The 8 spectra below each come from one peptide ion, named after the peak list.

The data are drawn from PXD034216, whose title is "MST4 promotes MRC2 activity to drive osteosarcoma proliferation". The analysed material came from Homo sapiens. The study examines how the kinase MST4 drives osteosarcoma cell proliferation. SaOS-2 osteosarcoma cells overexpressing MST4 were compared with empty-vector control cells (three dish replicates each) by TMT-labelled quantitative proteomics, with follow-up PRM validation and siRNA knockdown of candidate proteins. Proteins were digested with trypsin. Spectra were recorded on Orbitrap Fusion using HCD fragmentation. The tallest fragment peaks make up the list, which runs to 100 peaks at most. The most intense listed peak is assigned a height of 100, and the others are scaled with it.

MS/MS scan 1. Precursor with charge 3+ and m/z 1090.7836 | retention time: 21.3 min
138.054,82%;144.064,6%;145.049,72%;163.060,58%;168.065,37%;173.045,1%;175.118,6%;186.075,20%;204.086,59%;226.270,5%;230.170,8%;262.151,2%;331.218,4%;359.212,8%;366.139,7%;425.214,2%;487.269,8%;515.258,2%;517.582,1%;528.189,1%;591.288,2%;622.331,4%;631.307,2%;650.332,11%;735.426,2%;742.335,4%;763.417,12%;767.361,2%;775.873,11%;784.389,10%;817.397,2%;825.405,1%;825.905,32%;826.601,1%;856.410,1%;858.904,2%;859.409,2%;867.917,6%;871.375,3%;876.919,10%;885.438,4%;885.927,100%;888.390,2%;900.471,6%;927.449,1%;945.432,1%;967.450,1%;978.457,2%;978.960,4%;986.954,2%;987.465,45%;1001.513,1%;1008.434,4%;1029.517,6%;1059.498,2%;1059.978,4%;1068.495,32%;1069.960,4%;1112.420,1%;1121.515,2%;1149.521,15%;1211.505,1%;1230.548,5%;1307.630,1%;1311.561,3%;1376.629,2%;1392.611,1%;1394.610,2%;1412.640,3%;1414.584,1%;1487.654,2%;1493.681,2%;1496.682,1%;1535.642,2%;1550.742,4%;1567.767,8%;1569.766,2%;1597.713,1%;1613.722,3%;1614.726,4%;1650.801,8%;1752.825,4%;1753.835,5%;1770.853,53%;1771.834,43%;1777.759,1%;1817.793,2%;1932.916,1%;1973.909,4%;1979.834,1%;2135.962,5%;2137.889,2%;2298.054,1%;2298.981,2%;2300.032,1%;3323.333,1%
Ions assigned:
885.927: Y1²⁺
138.054: ox HexNAc fragment
204.086: ox HexNAc
1770.853: Y1
987.465: Y2²⁺
168.065: ox HexNAc-2H2O
1068.495: Y3²⁺
186.075: ox HexNAc-H2O
1149.521: Y4²⁺
763.417: b4
650.332: b3
784.389: Y0²⁺
487.269: b2
359.212: b1
230.170: whole tag
1567.767: Y0
366.139: ox HexHexNAc
175.118: y1
144.064: ox HexNAc fragment
900.471: b5
1029.517: b6
1230.548: Y5²⁺
2135.962: Y3
1973.909: Y2
622.331: a3
331.218: a1
735.426: a4
262.151: y2
425.214: y3
515.258: b6²⁺
1376.629: b9-NH3
528.189: ox Hex2HexNAc
Peptide: [TMT6plex]-EQYIHEN[Glycan:HexNAc2Hex8]YSR (prob. 90%)
Theoretical neutral mass: 3269.3443 Da
Mass error: -4.7 ppm
Matched intensity: 61%
Source protein: Multifunctional procollagen lysine hydroxylase and glycosyltransferase LH3 (PLOD3, O60568)
Precursor neutral mass: 3269.329 Da

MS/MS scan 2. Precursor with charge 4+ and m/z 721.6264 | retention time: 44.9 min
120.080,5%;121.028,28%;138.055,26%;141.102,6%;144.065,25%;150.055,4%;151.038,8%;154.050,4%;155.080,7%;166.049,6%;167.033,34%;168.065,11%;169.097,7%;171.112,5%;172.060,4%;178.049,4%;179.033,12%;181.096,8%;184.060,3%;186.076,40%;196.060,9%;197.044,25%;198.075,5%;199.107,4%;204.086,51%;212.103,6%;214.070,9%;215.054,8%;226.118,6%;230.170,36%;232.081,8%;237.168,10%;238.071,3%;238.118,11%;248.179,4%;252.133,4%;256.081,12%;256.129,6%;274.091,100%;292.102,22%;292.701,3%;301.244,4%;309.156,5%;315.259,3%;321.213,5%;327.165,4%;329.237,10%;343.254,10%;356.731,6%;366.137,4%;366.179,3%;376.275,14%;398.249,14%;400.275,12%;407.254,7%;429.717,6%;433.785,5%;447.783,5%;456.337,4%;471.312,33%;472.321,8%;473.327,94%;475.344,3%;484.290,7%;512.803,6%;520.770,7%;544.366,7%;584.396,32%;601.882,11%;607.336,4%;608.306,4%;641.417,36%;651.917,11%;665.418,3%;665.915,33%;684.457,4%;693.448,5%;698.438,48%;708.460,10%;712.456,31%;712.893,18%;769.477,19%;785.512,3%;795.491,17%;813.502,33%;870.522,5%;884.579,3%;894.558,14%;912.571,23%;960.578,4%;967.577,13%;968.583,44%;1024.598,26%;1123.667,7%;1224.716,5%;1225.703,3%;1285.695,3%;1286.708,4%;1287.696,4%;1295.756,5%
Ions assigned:
274.091: ox NeuAc-H2O
473.327: y2
204.086: ox HexNAc
698.438: y5
968.583: Y0²⁺
186.076: ox HexNAc-H2O
641.417: y4
230.170: whole tag
813.502: b6
471.312: b3
584.396: b4
712.456: b5
138.055: ox HexNAc fragment
1024.598: y9
144.065: ox HexNAc fragment
912.571: b7
292.102: ox NeuAc
769.477: y6
795.491: b6-H2O
376.275: y1
894.558: b7-H2O
967.577: y8
400.275: b2
168.065: ox HexNAc-2H2O
238.118: internal GPT-H2O
329.237: b1
237.168: y2²⁺
181.096: internal PT-H2O
544.366: y3
484.290: y8²⁺
169.097: internal PA
155.080: internal GP
1123.667: y10
226.118: internal AGP
256.129: internal GPT
512.803: y9²⁺
141.102: internal PA-CO
171.112: internal PT-CO
321.213: y4²⁺
1224.716: y11
1295.756: b12
870.522: y7
199.107: internal PT
327.165: internal GPTA
301.244: a1
366.137: ox HexHexNAc
684.457: a5
884.579: a7
785.512: a6
Peptide: [TMT6plex]-VAALQTVGPTAGPAPK[TMT6plex], carrying O-linked sugar of composition HexNAc1Hex1NeuAc2 (+947.323 Da) at an undetermined site (prob. 90%)
Precursor neutral mass: 2882.476 Da

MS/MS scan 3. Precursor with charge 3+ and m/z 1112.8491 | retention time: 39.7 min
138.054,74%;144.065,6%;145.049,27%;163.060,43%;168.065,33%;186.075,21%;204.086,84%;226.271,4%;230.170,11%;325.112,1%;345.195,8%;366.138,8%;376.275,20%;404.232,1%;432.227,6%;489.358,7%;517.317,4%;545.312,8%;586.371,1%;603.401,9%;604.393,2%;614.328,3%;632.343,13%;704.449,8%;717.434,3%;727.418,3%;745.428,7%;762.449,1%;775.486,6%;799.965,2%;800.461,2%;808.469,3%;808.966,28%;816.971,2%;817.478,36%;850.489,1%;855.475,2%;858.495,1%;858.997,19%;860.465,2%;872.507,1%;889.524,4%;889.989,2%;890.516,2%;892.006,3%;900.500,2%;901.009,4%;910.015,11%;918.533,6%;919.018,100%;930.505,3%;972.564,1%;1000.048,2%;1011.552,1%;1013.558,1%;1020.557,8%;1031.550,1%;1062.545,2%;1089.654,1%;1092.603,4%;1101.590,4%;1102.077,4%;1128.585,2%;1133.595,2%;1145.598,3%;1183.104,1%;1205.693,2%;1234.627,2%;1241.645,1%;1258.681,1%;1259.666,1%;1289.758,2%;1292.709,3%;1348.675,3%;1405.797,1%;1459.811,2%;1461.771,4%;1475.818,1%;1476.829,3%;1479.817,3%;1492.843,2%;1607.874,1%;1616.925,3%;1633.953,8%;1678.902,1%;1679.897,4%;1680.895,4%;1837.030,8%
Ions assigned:
919.018: Y1²⁺
204.086: ox HexNAc
138.054: ox HexNAc fragment
817.478: Y0²⁺
168.065: ox HexNAc-2H2O
186.075: ox HexNAc-H2O
376.275: y1
632.343: b4
230.170: whole tag
603.401: y3
545.312: b3
1837.030: Y1
345.195: b1
1020.557: Y2²⁺
704.449: y4
1633.953: Y0
366.138: ox HexHexNAc
489.358: y2
745.428: b5
144.065: ox HexNAc fragment
775.486: y5
432.227: b2
1101.590: Y3²⁺
889.524: y6
517.317: a3
717.434: a5
930.505: b7
614.328: b4-H2O
727.418: b5-H2O
1145.598: b9
1289.758: y10
404.232: a2
1258.681: b10
586.371: y3-NH3
1031.550: b8
1241.645: b10-NH3
872.507: y6-NH3
Peptide: [TMT6plex]-DSLSIN[Glycan:HexNAc2Hex8]ATNIK[TMT6plex] (prob. 90%)
Theoretical neutral mass: 3335.5266 Da
Mass error: -0.3 ppm
Matched intensity: 69%
Source protein: Epidermal growth factor receptor (EGFR, P00533)
Precursor neutral mass: 3335.525 Da

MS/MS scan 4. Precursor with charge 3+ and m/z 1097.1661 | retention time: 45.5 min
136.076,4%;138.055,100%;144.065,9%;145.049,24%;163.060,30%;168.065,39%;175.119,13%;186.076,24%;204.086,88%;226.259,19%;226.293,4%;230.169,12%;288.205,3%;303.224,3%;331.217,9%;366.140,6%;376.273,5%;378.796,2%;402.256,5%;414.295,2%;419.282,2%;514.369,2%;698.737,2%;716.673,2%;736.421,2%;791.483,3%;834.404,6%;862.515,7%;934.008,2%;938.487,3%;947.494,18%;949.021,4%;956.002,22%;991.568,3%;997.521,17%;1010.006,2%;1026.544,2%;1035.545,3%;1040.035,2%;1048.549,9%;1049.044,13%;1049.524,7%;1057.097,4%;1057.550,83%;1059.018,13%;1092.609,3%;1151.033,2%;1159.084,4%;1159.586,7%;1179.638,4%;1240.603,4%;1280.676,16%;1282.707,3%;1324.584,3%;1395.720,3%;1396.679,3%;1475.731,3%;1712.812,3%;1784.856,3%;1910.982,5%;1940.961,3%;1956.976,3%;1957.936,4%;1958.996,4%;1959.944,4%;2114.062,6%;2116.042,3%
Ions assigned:
138.055: ox HexNAc fragment
204.086: ox HexNAc
1057.550: Y1²⁺
168.065: ox HexNAc-2H2O
186.076: ox HexNAc-H2O
956.002: Y0²⁺
1280.676: y11
175.119: y1
230.169: whole tag
331.217: b1
144.065: ox HexNAc fragment
1159.586: Y2²⁺ 13C
862.515: y7
366.140: ox HexHexNAc
2114.062: Y1
402.256: b2
1910.982: Y0
1159.084: Y2²⁺
1179.638: y10
136.076: Imm-Y
791.483: y6
991.568: y8
288.205: y2
1395.720: y12
303.224: a1
1092.609: y9
514.369: y4
Peptide: [TMT6plex]-TAN[Glycan:HexNAc2Hex6]DTSTEAYNLLLR (prob. 90%)
Theoretical neutral mass: 3288.4705 Da
Mass error: +1.8 ppm
Matched intensity: 66%
Source protein: Laminin subunit gamma-1 (LAMC1, P11047)
Precursor neutral mass: 3288.476 Da

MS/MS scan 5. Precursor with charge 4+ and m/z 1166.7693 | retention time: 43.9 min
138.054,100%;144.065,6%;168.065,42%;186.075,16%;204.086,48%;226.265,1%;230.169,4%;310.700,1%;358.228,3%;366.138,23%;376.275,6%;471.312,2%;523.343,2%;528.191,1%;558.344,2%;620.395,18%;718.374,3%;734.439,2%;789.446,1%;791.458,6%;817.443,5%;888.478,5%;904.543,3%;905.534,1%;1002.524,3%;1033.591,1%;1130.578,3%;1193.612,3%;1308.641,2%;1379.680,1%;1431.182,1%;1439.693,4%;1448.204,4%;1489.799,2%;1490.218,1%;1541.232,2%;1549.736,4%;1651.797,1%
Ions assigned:
138.054: ox HexNAc fragment
204.086: ox HexNAc
168.065: ox HexNAc-2H2O
366.138: ox HexHexNAc
620.395: y3
186.075: ox HexNAc-H2O
791.458: y5
144.065: ox HexNAc fragment
376.275: y1
888.478: b6
817.443: b5
1549.736: Y1²⁺
1448.204: Y0²⁺
230.169: whole tag
718.374: b4
1002.524: b7
1130.578: b8
1193.612: y8
358.228: b1
904.543: y6
734.439: y4
471.312: b2
1308.641: y9
523.343: y2
558.344: b3
1379.680: y10
789.446: a5
310.700: y3²⁺
1651.797: y13
528.191: ox Hex2HexNAc
1033.591: y7
Peptide: [TMT6plex]-QLSC[Carbamidomethyl]VANQNGSQADC[Carbamidomethyl]ELGNPFK[TMT6plex] plus an N-glycan near 1769 Da; its composition is open (prob. 90%)
Precursor neutral mass: 4663.048 Da

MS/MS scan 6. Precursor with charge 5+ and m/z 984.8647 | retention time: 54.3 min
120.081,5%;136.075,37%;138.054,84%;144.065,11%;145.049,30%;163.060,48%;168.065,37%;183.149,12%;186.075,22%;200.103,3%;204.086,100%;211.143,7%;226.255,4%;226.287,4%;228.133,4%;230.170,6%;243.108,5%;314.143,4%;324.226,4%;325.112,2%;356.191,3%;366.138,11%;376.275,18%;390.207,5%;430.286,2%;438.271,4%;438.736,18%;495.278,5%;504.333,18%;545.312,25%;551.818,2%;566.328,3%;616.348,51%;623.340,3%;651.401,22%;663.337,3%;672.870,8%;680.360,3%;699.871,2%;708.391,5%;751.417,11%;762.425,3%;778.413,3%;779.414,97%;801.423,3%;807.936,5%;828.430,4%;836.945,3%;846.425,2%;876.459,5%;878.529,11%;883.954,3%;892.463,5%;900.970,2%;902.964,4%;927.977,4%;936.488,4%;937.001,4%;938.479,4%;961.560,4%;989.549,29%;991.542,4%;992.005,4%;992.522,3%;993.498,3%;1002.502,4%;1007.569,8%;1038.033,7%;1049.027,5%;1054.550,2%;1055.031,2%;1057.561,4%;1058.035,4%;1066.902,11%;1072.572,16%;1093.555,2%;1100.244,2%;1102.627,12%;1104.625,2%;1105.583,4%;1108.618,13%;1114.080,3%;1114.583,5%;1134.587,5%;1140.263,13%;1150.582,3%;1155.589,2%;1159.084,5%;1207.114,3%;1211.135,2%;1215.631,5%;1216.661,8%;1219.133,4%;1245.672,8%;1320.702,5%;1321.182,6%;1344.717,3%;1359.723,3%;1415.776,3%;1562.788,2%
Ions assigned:
204.086: ox HexNAc
779.414: b5
138.054: ox HexNAc fragment
616.348: b4
168.065: ox HexNAc-2H2O
136.075: Imm-Y
989.549: b7
545.312: b3
186.075: ox HexNAc-H2O
651.401: y3
504.333: y2
376.275: y1
1072.572: Y0³⁺
1140.263: Y1³⁺
1108.618: y7
1102.627: b8
183.149: internal PI-CO
878.529: y5
366.138: ox HexHexNAc
144.065: ox HexNAc fragment
751.417: a5
1007.569: y6
1216.661: b9
1245.672: y8
211.143: internal PI
230.170: whole tag
495.278: y6-H2O²⁺
243.108: internal NQ
892.463: y13-NH3²⁺
1114.583: y17²⁺ 13C
1049.027: y16-NH3²⁺
876.459: b6
120.081: Imm-F
438.271: internal PILN
1105.583: y17-NH3²⁺
1219.133: b20²⁺
314.143: internal NQA
228.133: internal LN
828.430: y12-NH3²⁺
324.226: internal PIL
927.977: y14-NH3²⁺
961.560: a7
992.005: y15-NH3²⁺
936.488: y14²⁺
1114.080: y17²⁺
1415.776: b11
623.340: y8²⁺
1359.723: y9
836.945: y12²⁺
801.423: y11²⁺
566.328: internal PILNQ
680.360: y9²⁺
356.191: internal LNQ
762.425: y4-NH3
1344.717: b10
200.103: internal QA
900.970: y13²⁺
430.286: b2
1054.550: b17²⁺
Peptide: [TMT6plex]-SLDAYPILNQAQALEN[Glycan:HexNAc2Hex8]HTEVQFQK[TMT6plex] at M+2 (prob. 90%)
Theoretical neutral mass: 4917.2842 Da
Matched intensity: 77%
Source protein: Integrin alpha-3 (ITGA3, P26006)
Precursor neutral mass: 4919.287 Da (M+2 peak)

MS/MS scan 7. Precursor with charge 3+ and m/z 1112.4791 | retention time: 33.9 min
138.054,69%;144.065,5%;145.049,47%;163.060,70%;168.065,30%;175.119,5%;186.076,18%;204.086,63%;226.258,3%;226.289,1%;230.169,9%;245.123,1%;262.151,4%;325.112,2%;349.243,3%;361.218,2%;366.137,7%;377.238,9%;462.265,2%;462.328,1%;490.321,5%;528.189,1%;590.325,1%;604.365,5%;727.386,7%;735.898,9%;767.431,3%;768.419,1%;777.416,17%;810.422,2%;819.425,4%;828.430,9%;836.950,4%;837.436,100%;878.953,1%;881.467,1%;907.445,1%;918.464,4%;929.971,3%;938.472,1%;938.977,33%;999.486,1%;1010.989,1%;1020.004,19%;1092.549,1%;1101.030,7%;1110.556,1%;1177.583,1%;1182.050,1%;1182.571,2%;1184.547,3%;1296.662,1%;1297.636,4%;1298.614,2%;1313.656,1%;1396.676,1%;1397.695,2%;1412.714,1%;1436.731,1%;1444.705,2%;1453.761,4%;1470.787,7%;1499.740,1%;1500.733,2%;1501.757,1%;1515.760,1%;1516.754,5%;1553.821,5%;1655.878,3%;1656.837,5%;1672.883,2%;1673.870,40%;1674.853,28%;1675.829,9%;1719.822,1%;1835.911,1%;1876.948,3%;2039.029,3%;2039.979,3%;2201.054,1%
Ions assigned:
837.436: Y1²⁺
138.054: ox HexNAc fragment
204.086: ox HexNAc
1673.870: Y1
938.977: Y2²⁺
168.065: ox HexNAc-2H2O
1020.004: Y3²⁺
186.076: ox HexNAc-H2O
735.898: Y0²⁺
230.169: whole tag
377.238: b1
1470.787: Y0
366.137: ox HexHexNAc
1101.030: Y4²⁺
490.321: b2
144.065: ox HexNAc fragment
175.119: y1
604.365: b3
262.151: y2
1876.948: Y2
349.243: a1
767.431: b4
462.265: y4
361.218: y3
245.123: y2-NH3
590.325: y5
1182.050: Y5²⁺
2201.054: Y4
462.328: a2
1296.662: b9
881.467: b5
528.189: ox Hex2HexNAc
Peptide: [TMT6plex]-FINYN[Glycan:HexNAc2Hex9]QTVSR (prob. 90%)
Theoretical neutral mass: 3334.4171 Da
Mass error: -0.5 ppm
Matched intensity: 63%
Source protein: ER membrane protein complex subunit 1 (EMC1, Q8N766)
Precursor neutral mass: 3334.415 Da

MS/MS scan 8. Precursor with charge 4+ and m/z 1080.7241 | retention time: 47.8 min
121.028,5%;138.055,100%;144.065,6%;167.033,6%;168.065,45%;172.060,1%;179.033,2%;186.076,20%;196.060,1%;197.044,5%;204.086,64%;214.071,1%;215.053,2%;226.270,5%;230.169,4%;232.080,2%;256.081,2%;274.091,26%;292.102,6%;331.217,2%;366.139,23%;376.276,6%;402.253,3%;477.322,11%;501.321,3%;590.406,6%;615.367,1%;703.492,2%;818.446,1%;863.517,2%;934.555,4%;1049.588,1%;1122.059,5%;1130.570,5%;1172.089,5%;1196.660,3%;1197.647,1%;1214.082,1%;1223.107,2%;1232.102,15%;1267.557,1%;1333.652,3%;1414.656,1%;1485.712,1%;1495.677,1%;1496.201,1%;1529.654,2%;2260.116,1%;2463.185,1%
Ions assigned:
138.055: ox HexNAc fragment
204.086: ox HexNAc
168.065: ox HexNAc-2H2O
274.091: ox NeuAc-H2O
366.139: ox HexHexNAc
186.076: ox HexNAc-H2O
1232.102: Y1²⁺
477.322: y2
292.102: ox NeuAc
376.276: y1
590.406: y3
144.065: ox HexNAc fragment
1130.570: Y0²⁺
934.555: y6
230.169: whole tag
501.321: b3
402.253: b2
1196.660: y8
1333.652: Y2²⁺
703.492: y4
863.517: y5
331.217: b1
2260.116: Y0
2463.185: Y1
1414.656: Y3²⁺
1049.588: y7
615.367: b4
Peptide: [TMT6plex]-TAVNC[Carbamidomethyl]SSDFDAC[Carbamidomethyl]LITK[TMT6plex] carrying about 2060 Da of N-glycan of unsettled composition (prob. 90%)
Precursor neutral mass: 4318.867 Da